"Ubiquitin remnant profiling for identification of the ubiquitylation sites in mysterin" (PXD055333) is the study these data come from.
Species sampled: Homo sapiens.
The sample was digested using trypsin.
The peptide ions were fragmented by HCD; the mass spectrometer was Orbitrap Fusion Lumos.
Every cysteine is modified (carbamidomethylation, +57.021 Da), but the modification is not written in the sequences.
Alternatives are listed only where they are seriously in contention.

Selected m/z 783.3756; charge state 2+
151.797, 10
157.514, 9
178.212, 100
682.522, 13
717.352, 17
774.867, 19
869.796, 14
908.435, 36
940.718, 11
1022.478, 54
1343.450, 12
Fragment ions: [(774.867, "precursor-NH3++"), (908.435, "y8+"), (1022.478, "y9+")]
Candidates:
1) EATK(+114.04)NGDLEEAFK: 60%